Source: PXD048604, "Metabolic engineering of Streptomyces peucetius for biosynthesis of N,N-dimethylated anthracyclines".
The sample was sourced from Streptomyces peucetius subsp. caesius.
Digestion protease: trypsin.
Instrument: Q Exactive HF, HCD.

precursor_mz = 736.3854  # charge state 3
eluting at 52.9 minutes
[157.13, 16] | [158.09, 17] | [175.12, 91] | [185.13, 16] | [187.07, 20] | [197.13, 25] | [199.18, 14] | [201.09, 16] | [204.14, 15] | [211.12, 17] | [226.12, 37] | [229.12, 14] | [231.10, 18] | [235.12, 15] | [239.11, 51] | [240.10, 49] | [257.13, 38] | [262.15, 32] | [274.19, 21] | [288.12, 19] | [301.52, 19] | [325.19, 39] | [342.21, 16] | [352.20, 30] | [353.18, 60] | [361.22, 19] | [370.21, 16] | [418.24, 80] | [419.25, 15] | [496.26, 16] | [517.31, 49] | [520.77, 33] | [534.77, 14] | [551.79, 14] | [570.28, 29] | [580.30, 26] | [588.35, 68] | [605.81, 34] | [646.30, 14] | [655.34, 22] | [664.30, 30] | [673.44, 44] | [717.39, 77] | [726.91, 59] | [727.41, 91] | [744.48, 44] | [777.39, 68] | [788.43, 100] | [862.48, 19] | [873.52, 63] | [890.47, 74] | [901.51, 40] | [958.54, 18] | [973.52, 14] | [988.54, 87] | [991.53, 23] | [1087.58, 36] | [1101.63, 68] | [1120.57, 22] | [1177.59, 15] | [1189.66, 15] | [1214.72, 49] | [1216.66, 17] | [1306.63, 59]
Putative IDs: {"RYEGGTLLTEGELAEAVGVSR": 0.99}
Mods: none
Explained intensity: 45%
Cleavages seen: 15 of 20
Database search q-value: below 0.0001
Source protein: GntR family transcriptional regulator (OGH68_19000, A0ABY6I8M3)
Residues: 27-47
Species: Streptomyces peucetius
Ions assigned: 175.12 = y1 | 262.15 = y2 | 361.22 = y3 | 418.24 = y4 | 517.31 = y5 | 588.35 = y6 | 717.39 = y7 | 788.43 = y8 | 901.51 = y9 | 1087.58 = y11 | 664.30 = b6 | 777.39 = b7 | 890.47 = b8 | 496.26 = b9^2 | 1120.57 = b10 | 1177.59 = b11 | 1306.63 = b12 | 158.09 = y1-17 | 973.52 = b9-18 | 862.48 = a8 | 157.13 = internal LA-28 | 185.13 = internal LA | 187.07 = internal EG | 201.09 = internal AE | 231.10 = internal TE | 288.12 = internal TEG